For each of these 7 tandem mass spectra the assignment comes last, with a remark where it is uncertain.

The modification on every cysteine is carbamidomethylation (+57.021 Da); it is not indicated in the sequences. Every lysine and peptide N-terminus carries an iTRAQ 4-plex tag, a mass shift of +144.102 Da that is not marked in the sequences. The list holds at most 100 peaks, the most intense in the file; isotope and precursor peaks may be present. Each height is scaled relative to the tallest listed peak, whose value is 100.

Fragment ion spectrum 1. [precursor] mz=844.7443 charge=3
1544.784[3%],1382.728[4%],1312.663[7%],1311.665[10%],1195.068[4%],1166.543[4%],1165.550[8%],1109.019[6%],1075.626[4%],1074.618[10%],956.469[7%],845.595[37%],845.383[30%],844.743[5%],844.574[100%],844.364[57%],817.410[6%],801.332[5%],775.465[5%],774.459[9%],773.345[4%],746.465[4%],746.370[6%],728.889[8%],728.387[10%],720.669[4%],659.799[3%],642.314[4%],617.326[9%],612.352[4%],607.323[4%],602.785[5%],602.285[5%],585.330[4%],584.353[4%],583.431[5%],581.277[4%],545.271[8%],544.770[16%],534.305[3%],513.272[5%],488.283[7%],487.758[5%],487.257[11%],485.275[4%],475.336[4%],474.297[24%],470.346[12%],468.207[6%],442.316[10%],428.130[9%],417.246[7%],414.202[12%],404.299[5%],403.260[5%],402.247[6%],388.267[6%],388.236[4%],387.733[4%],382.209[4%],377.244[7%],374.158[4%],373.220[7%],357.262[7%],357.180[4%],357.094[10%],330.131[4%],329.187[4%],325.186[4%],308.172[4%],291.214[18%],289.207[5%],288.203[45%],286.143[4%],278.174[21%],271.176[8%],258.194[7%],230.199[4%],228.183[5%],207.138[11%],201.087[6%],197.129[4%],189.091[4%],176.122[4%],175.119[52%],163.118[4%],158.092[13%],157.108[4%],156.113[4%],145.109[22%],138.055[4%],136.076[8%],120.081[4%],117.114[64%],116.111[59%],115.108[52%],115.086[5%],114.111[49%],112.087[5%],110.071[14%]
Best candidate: LDKEFYEDDDRAEAEEIR picked at isotope +1
Match probability: 99%
Could also be: -
Calculated mass: 2530.2067 Da
Bonds covered: 13 of 17
From protein: Leucine-rich repeat-containing protein 23 (Lrrc23, O35125)
Protein's organism: Mus musculus
Order taken from the database: K3-E4, F5-E7, A14-E15
Ions assigned:
ion	m/z
immonium R-NH3	112.087
tag reporter	114.111
tag reporter	115.108
tag reporter	116.111
tag reporter	117.114
immonium F	120.081
immonium Y	136.076
whole tag	145.109
y1-H2O	157.108
y1-NH3	158.092
y1	175.119
y1 iso1	176.122
a1	230.199
b1	258.194
y2-NH3	271.176
y2	288.203
y2 iso1	289.207
internal-EAE	330.131
b2	373.220
b4++	387.733
b4++ iso1	388.236
y3	417.246
y8++	487.257
y8++ iso1	487.758
y9++	544.770
y9++ iso1	545.271
y10++	602.285
y10++ iso1	602.785
b7++	607.323
y5	617.326
y11++	659.799
y6	746.370
a4	746.465
b4	774.459
b4 iso1	775.465
y7	817.410

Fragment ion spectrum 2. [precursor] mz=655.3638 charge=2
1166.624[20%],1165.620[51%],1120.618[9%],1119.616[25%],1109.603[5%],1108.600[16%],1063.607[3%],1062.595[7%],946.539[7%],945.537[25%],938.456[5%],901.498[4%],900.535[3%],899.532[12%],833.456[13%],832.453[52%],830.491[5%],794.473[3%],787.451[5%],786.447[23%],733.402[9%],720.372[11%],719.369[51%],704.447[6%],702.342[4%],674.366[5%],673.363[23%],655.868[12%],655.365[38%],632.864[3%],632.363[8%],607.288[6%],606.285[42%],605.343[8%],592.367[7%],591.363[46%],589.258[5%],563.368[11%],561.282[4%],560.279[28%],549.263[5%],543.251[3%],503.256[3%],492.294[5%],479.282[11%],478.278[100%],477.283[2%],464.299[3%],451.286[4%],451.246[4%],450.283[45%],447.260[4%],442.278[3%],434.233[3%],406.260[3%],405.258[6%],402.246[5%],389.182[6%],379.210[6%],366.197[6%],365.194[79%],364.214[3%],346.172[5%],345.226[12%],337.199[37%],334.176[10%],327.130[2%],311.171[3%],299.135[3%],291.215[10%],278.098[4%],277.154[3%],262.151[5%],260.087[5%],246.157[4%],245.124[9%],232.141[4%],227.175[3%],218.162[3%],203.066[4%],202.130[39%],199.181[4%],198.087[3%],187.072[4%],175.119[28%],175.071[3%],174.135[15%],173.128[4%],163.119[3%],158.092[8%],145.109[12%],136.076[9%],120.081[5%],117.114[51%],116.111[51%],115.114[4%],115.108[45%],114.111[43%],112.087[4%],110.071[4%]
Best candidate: GYLLIGS(fo)ATSR
Match probability: 85%
Could also be: -
Calculated mass: 1308.7160 Da
Bonds covered: 9 of 10
From protein: Zona pellucida sperm-binding protein 3 receptor (Zp3r, Q60736)
Protein's organism: Mus musculus
Order taken from the database: A8-T9
Ions assigned:
ion	m/z
immonium R-NH3	112.087
tag reporter	114.111
tag reporter	115.108
tag reporter	115.114
tag reporter	116.111
tag reporter	117.114
immonium Y	136.076
whole tag	145.109
y1-NH3	158.092
a1	174.135
y1	175.119
internal-S(fo)A	187.072
internal-LL-CO	199.181
b1	202.130
internal-LL	227.175
y2-NH3	245.124
y2	262.151
internal-YL	277.154
a2	337.199
y3-NH3	346.172
b2	365.194
b2 iso1	366.197
y4	434.233
a3	450.283
a3 iso1	451.286
b3	478.278
b3 iso1	479.282
y5	549.263
a4	563.368
y6-NH3	589.258
b4	591.363
b4 iso1	592.367
y6	606.285
y6 iso1	607.288
p++	655.365
p++ iso1	655.868
y7-NH3	702.342
b5	704.447
y7	719.369
y7 iso1	720.372
y8	832.453
y8 iso1	833.456
y9	945.537
y9 iso1	946.539
y10	1108.600
y10 iso1	1109.603

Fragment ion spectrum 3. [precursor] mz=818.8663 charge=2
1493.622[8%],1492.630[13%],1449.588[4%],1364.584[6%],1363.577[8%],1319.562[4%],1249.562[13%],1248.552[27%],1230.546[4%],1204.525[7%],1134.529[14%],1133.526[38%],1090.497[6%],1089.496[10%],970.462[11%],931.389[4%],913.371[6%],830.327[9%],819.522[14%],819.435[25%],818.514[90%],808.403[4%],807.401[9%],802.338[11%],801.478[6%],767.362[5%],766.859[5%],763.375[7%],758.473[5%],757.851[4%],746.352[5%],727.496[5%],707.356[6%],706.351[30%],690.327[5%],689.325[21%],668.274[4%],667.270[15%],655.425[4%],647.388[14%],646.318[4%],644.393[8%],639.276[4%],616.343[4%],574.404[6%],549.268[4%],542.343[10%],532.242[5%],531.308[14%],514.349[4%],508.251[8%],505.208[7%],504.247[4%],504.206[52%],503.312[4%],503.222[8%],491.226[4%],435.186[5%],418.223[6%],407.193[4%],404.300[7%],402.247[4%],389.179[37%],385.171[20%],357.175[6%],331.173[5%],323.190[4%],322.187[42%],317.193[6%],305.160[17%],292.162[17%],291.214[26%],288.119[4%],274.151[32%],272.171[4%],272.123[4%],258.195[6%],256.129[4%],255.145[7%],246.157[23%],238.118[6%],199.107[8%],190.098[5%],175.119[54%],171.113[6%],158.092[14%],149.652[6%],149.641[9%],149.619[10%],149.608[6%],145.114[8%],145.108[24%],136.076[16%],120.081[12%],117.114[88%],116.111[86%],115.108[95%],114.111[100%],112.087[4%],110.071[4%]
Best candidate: EN(deam)DYYTPTGEFR
Match probability: 99%
Could also be: -
Calculated mass: 1635.7175 Da
Bonds covered: 9 of 11
From protein: Dolichyl-diphosphooligosaccharide--protein glycosyltransferase subunit STT3A (Stt3a, P46978)
Protein's organism: Mus musculus
Order taken from the database: P7-T8, G9-E10
Ions assigned:
ion	m/z
immonium R-NH3	112.087
tag reporter	114.111
tag reporter	115.108
tag reporter	116.111
tag reporter	117.114
immonium F	120.081
immonium Y	136.076
whole tag	145.108
y1-NH3	158.092
internal-TP-CO	171.113
y1	175.119
internal-TP	199.107
internal-PTG-H2O	238.118
a1	246.157
internal-PTG	256.129
b1	274.151
internal-TGE	288.119
y2-NH3	305.160
y2	322.187
y2 iso1	323.190
internal-TPTG	357.175
internal-PTGE	385.171
b2	389.179
internal-TGEF	435.186
y4-NH3	491.226
b3	504.206
b3 iso1	505.208
y4	508.251
internal-PTGEF	532.242
a4	639.276
b4	667.270
b4 iso1	668.274
y6-NH3	689.325
y6-NH3 iso1	690.327
y6	706.351
y6 iso1	707.356
a5	802.338
y7	807.401
y7 iso1	808.403
b5	830.327
b6-H2O	913.371
y8	970.462
y9	1133.526
y9 iso1	1134.529
y10-H2O	1230.546
y10	1248.552
y10 iso1	1249.562
y11	1363.577
y11 iso1	1364.584

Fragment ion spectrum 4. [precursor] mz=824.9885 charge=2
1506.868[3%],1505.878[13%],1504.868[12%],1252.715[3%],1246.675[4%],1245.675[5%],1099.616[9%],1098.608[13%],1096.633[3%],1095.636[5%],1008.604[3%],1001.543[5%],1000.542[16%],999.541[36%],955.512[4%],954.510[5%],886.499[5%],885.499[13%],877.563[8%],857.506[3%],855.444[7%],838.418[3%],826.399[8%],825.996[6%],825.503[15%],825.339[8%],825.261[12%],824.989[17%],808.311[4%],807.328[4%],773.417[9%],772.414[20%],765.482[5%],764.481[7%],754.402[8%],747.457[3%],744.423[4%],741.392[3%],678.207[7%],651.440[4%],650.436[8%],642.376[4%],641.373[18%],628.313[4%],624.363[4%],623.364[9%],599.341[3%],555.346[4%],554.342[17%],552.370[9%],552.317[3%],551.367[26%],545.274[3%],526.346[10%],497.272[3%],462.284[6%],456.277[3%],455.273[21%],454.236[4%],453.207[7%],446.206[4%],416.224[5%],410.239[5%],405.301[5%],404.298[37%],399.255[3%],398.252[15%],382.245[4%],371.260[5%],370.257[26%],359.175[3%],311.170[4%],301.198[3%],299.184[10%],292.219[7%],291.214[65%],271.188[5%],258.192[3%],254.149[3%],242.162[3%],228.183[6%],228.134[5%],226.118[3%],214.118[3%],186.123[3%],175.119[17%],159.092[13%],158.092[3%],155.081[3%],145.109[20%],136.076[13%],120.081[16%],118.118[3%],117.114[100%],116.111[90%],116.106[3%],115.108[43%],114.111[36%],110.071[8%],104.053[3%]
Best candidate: PGVGVSMLNVFLK
Match probability: 99%
Could also be: -
Calculated mass: 1647.9626 Da
Bonds covered: 12 of 12
From protein: Cytochrome c oxidase subunit 6A1, mitochondrial (Cox6a1, P43024)
Protein's organism: Mus musculus
Order taken from the database: none
Ions assigned:
ion	m/z
immonium M	104.053
tag reporter	114.111
tag reporter	115.108
tag reporter	116.106
tag reporter	116.111
tag reporter	117.114
tag reporter iso1	118.118
immonium F	120.081
whole tag	145.109
internal-NV-CO	186.123
internal-NV	214.118
internal-LN	228.134
b1	242.162
a2	271.188
y1	291.214
y1 iso1	292.219
b2	299.184
internal-MLN	359.175
a3	370.257
a3 iso1	371.260
b3	398.252
b3 iso1	399.255
y2	404.298
y2 iso1	405.301
internal-SMLN	446.206
b4	455.273
b4 iso1	456.277
a5	526.346
y3	551.367
y3 iso1	552.370
b5	554.342
b5 iso1	555.346
b6-H2O	623.364
b6-H2O iso1	624.363
b6	641.373
b6 iso1	642.376
y4	650.436
y4 iso1	651.440
a7	744.423
y5-NH3	747.457
b7-H2O	754.402
y5	764.481
y5 iso1	765.482
b7	772.414
b7 iso1	773.417
p++	824.989
a8	857.506
y6	877.563
b8	885.499
b8 iso1	886.499
b9	999.541
b9 iso1	1000.542
b9 iso2	1001.543
y7	1008.604
y8	1095.636
y8 iso1	1096.633
b10	1098.608
b10 iso1	1099.616
b11	1245.675
b11 iso1	1246.675

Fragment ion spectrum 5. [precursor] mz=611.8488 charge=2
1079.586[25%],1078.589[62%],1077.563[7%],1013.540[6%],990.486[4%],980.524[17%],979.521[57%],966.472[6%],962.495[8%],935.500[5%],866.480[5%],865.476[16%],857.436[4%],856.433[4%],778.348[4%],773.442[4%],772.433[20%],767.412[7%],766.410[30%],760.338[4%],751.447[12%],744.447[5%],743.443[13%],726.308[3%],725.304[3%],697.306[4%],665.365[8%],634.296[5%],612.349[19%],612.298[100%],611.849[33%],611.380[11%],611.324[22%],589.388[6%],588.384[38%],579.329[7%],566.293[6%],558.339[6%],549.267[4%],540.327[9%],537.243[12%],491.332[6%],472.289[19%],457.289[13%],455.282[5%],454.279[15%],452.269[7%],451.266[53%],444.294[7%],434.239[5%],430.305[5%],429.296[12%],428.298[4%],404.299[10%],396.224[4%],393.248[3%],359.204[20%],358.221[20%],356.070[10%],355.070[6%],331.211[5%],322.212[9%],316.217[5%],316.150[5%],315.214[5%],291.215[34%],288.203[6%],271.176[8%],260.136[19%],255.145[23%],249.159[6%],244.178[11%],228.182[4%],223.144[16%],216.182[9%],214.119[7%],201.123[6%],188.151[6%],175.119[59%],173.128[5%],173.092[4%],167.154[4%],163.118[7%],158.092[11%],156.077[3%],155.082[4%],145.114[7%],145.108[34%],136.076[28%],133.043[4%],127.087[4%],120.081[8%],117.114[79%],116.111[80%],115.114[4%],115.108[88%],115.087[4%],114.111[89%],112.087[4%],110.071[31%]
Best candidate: VNVTVDYIR
Match probability: 99%
Could also be: -
Calculated mass: 1221.6839 Da
Bonds covered: 8 of 8
From protein: Staphylococcal nuclease domain-containing protein 1 (Snd1, Q78PY7)
Protein's organism: Mus musculus
Order taken from the database: none
Ions assigned:
ion	m/z
immonium R-NH3	112.087
tag reporter	114.111
tag reporter	115.108
tag reporter	115.114
tag reporter	116.111
tag reporter	117.114
immonium Y	136.076
whole tag	145.108
y1-NH3	158.092
y1	175.119
a1	216.182
b1	244.178
y2-NH3	271.176
y2	288.203
internal-TVD	316.150
b2	358.221
a3	429.296
y3-NH3	434.239
y3	451.266
y3 iso1	452.269
b3	457.289
b4-H2O	540.327
y4-NH3	549.267
b4	558.339
y4	566.293
p++	611.849
p++ iso1	612.349
y5	665.365
y6	766.410
y6 iso1	767.412
b6	772.433
b6 iso1	773.442
y7	865.476
y7 iso1	866.480
b7	935.500
y8-NH3	962.495
y8	979.521
y8 iso1	980.524

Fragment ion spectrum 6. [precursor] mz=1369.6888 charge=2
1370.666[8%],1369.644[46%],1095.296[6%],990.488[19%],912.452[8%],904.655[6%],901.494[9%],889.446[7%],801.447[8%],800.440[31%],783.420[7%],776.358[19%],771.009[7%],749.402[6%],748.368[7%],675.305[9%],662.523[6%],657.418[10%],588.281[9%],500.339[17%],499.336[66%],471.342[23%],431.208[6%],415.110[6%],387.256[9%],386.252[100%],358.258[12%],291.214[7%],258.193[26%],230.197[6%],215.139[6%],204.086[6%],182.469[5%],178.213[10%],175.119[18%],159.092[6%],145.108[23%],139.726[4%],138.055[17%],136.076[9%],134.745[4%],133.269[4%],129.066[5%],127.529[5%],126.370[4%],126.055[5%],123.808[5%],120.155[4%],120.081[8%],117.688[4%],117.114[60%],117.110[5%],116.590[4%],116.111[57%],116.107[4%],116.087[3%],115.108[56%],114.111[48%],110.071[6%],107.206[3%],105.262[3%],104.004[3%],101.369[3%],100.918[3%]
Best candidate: LQIWDTAGEERFRTITSSYYR picked at isotope +2
Match probability: 90%
Could also be: -
Calculated mass: 2735.3789 Da
Bonds covered: 11 of 20
From protein: small monomeric GTPase (Rab1a, Q3UB66)
Protein's organism: Mus musculus
Order taken from the database: W4-D5, A7-R13, S18-Y20
Ions assigned:
ion	m/z
tag reporter	114.111
tag reporter	115.108
tag reporter	116.107
tag reporter	116.111
tag reporter	117.110
tag reporter	117.114
immonium F	120.081
internal-AG	129.066
immonium Y	136.076
whole tag	145.108
immonium W	159.092
y1	175.119
internal-TI	215.139
a1	230.197
b1	258.193
a2	358.258
b2	386.252
b2 iso1	387.256
a3	471.342
b3	499.336
b3 iso1	500.339
y4	588.281
y5	675.305
y6	776.358
b5-NH3	783.420
b5	800.440
b5 iso1	801.447
y7	889.446
b6	901.494
y8	990.488

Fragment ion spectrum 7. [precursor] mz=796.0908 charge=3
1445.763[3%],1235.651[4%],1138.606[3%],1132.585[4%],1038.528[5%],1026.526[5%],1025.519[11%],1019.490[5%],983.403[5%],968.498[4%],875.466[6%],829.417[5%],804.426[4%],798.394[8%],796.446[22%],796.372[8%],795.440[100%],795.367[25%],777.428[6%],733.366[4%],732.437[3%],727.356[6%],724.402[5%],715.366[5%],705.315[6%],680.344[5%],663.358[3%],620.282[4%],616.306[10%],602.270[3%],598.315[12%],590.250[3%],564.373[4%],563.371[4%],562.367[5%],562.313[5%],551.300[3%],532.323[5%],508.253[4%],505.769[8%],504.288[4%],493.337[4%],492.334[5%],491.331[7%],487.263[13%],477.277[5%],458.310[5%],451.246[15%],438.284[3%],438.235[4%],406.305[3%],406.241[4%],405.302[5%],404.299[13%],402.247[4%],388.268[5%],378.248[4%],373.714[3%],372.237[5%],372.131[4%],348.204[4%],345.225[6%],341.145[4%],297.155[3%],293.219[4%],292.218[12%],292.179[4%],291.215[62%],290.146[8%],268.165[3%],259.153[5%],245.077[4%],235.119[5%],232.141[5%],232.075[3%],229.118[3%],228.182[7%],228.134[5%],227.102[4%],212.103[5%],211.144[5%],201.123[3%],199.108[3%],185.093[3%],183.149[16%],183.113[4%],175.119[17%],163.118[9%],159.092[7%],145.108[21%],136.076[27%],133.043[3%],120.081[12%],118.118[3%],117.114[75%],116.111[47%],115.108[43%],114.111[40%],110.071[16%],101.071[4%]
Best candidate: GEGLDVNVTLPEGDISISGPK picked at isotope +1
Match probability: 75%
Could also be: -
Ions assigned:
ion	m/z
tag reporter	114.111
tag reporter	115.108
tag reporter	116.111
tag reporter	117.114
tag reporter iso1	118.118
whole tag	145.108
y1	291.215
y1 iso1	292.218
y1 iso2	293.219
y2	388.268
y4	532.323
b5	616.306
y6	732.437
b7	829.417

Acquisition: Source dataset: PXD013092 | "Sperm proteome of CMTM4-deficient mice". The sample comes from Mus musculus. The sample: material: sperm; itraq mix: Cmtm4 knockout and wild type. The enzyme used for digestion was trypsin. Which instrument? Q Exactive.